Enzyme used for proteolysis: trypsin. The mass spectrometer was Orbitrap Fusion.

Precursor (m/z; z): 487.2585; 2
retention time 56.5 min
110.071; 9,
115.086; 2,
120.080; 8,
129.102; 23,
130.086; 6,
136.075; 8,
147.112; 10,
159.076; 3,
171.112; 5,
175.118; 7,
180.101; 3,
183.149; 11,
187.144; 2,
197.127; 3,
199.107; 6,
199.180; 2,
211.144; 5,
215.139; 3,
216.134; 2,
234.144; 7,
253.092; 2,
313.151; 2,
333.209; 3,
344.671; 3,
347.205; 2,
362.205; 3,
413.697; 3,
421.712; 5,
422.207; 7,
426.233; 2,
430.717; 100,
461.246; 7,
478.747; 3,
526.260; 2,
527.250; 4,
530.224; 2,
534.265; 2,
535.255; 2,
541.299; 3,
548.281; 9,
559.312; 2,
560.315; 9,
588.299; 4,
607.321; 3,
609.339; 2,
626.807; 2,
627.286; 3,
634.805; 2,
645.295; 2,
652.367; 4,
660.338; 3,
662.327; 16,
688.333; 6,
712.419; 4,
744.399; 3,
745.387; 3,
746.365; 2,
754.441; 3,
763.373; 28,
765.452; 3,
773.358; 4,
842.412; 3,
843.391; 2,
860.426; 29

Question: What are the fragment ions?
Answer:
- 147.112: y1 +K
- 234.144: y2 +S
- 362.205: y3 +Q
- 548.281: y4 +W
- 662.327: y5 +N
- 763.373: y6 +T
- 860.426: y7 +P
- 430.717: y7++
- 211.144: b2 +IP
- 426.233: b4 +TN
- 129.102: y1-H2O
- 130.086: y1-NH3
- 216.134: y2-H2O
- 645.295: y5-NH3
- 842.412: y7-H2O
- 843.391: y7-NH3
- 421.712: y7-H2O++
- 422.207: y7-NH3++
- 183.149: a2
- 478.747: precursor-NH3++
- 171.112: PT-CO internal
- 199.107: PT internal
- 313.151: PTN internal
- 627.286: PTNWQ internal

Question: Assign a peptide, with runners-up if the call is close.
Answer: IPTNWQSK, probability 99%
Further peaks fit a co-eluting peptide: KLSPDM(ox)PLVTGQR, 3+, precursor 486.60. Ions: y1 175.118, y4 461.246, b5 541.299, y5 560.315, b6 688.333